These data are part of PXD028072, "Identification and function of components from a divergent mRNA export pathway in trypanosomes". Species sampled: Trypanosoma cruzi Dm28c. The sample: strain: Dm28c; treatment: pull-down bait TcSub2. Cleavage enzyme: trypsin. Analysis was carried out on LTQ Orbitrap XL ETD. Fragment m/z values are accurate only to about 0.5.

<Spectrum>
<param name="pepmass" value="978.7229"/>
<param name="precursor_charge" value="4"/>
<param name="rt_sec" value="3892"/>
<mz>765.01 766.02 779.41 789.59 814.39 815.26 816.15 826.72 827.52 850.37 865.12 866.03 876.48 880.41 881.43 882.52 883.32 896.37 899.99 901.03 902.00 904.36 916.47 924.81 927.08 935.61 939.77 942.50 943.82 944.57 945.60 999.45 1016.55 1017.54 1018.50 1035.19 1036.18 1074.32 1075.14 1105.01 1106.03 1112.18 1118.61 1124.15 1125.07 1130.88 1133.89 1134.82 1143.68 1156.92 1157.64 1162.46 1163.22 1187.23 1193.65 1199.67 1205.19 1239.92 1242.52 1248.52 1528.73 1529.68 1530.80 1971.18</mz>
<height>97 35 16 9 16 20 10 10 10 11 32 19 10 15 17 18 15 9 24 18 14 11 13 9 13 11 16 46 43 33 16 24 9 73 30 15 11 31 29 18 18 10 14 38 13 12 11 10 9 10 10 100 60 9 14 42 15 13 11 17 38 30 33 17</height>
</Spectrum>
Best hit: VAEQN(deam)GSTEGNPTHQTLLFSATVPEWVHTC(cam)SFIPR, 55%; else VAEQNGSTEGN(deam)PTHQTLLFSATVPEWVHTC(cam)SFIPR, 25%; else VAEQNGSTEGNPTHQ(deam)TLLFSATVPEWVHTC(cam)SFIPR, 10%
From protein: RNA helicase (TCDM_07268, V5BEY7)
Protein positions: 227-261
Fragment matches (first sequence): 779.41 (y6); 880.41 (y7); 1528.73 (y12); 765.01 (y12++); 814.39 (y13++); 865.12 (y14++); 943.82 (y16++); 1074.32 (y18++); 1130.88 (y19++); 876.48 (y22+++); 942.50 (y24+++); 1105.01 (y29+++); 1124.15 (y30+++); 1162.46 (y31+++); 1205.19 (y32+++); 999.45 (y8-H2O or y26+++); 1017.54 (y8 or y17++); 1529.68 (y12 13C)